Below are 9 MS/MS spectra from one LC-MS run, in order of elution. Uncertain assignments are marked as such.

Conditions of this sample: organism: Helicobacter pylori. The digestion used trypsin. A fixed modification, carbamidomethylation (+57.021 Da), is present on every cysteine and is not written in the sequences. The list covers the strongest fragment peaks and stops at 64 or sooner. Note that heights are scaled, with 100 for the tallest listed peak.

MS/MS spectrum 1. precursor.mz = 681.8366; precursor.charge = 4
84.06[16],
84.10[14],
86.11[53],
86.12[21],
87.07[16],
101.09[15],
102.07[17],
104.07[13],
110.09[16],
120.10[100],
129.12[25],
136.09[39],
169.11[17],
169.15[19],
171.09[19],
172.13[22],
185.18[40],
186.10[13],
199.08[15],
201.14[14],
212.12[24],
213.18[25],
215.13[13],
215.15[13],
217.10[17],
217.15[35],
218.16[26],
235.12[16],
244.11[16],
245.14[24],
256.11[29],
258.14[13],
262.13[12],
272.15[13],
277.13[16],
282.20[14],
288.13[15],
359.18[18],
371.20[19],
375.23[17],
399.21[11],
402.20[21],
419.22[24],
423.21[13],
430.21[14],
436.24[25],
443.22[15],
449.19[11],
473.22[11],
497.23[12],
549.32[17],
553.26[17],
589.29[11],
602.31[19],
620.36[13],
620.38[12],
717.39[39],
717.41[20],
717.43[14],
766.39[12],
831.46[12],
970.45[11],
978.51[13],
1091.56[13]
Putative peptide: KGSQSFMFGYGAGTDVLFNPAIFNR
ID confidence: highly likely
Lower-ranked matches: -
Molecular formula: C125H182N32O35S
Calculated monoisotopic mass: 2723.3166 Da
Residues the ladder does not order: K1-G9, Y10-L17, F23-R25
What each peak is:
imm(R): 129.12
y3-NH3+: 419.22
y3+: 436.24
y4+: 549.32
y5+: 620.36
y6+: 717.41
y7+: 831.46
b9+: 970.45
y8+: 978.51

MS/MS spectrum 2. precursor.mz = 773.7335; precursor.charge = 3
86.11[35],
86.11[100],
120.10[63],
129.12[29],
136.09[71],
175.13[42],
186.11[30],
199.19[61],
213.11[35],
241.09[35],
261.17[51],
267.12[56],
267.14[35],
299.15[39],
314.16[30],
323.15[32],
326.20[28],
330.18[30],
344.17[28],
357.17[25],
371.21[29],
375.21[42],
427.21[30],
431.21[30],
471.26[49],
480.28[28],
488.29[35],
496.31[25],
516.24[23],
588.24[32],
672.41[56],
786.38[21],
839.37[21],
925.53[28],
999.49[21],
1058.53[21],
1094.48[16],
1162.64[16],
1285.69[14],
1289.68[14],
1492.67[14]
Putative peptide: unidentified

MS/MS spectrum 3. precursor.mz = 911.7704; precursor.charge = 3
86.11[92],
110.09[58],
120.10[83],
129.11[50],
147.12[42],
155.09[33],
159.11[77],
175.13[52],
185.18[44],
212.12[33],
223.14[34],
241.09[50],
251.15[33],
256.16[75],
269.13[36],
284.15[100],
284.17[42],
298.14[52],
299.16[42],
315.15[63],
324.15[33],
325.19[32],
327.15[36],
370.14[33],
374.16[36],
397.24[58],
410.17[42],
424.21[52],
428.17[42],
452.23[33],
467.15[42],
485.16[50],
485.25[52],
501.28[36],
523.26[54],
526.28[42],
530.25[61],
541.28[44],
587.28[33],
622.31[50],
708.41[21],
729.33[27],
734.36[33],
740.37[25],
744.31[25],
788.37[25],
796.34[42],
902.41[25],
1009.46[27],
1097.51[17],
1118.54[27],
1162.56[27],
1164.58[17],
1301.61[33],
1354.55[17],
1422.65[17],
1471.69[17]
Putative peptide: no peptide assigned

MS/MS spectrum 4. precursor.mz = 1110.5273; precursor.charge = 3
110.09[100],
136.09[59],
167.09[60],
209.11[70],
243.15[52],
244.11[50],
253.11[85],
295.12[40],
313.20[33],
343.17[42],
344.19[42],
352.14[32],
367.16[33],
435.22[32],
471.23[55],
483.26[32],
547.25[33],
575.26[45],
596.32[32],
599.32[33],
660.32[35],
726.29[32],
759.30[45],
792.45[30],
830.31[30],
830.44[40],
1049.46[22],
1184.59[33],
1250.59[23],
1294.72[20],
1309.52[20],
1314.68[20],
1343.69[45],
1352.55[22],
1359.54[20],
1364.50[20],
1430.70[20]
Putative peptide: unidentified

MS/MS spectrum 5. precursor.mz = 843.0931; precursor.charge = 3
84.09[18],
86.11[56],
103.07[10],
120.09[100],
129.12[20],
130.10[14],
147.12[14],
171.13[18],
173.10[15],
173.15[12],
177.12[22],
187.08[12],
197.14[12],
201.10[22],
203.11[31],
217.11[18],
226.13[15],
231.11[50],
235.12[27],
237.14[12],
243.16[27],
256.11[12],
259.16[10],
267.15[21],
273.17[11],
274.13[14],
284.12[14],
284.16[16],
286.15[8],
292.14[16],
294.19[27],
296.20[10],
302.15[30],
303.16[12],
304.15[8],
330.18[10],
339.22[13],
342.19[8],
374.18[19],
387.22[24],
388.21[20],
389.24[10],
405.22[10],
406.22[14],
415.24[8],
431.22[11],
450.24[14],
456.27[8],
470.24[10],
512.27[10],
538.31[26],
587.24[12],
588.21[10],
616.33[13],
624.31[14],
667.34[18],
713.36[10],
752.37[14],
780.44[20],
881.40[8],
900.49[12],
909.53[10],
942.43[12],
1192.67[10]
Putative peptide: LGFSITEAVDGEDGLDKLEMLFK
ID confidence: highly likely
Lower-ranked matches: -
Molecular formula: C113H179N25O38S
Calculated monoisotopic mass: 2526.2564 Da
Residues the ladder does not order: L1-S4, I5-L15, D16-K17, M20-L21, F22-K23
What each peak is:
y2+: 294.19
b4-H2O+: 387.22
b4+: 405.22
y8++: 512.27
y4+: 538.31
y5+: 667.34
y6+: 780.44
b9-H2O+: 900.49

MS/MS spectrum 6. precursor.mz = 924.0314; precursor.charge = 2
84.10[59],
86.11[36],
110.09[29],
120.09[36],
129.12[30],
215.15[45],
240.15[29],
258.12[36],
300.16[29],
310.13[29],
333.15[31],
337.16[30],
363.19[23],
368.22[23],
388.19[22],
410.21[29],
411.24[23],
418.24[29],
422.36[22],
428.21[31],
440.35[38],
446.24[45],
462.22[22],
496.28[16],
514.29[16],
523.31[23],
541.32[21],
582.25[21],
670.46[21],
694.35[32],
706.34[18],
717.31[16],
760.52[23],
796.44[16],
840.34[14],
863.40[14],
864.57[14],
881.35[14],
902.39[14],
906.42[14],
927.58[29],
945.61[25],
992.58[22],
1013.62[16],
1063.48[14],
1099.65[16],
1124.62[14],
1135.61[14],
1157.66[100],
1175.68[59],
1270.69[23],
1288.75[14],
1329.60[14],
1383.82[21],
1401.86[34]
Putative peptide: none found

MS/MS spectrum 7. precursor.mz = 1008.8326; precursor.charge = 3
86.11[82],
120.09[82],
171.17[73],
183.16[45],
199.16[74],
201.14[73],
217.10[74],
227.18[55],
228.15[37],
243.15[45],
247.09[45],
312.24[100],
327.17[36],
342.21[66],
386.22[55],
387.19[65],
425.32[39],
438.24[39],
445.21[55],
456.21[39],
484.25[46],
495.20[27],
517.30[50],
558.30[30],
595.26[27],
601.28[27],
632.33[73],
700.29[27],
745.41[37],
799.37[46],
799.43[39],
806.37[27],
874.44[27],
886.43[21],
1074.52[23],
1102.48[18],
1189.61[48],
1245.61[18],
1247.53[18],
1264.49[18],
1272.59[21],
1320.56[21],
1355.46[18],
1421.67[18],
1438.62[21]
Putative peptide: no peptide assigned

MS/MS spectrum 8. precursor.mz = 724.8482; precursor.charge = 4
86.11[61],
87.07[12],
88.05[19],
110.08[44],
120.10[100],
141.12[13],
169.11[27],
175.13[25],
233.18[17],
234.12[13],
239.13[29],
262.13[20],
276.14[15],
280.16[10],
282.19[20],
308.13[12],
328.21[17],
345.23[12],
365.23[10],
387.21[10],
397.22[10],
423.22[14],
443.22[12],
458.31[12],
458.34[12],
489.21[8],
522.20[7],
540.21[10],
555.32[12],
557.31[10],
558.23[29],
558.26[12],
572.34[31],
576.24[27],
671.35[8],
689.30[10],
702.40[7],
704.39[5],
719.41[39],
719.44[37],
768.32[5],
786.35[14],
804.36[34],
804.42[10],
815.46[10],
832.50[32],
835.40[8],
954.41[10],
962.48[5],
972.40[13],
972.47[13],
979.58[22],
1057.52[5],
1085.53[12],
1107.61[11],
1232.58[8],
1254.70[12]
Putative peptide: no reliable match

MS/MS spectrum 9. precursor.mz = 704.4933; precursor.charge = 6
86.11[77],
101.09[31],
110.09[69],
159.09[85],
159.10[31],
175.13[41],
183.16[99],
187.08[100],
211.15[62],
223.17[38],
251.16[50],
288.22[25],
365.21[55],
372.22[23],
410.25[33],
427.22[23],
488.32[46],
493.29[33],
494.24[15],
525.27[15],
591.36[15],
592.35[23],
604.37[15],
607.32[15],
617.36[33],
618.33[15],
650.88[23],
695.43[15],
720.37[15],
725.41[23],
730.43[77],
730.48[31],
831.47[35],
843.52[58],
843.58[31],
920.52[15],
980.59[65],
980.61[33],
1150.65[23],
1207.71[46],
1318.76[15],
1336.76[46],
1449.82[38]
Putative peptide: unknown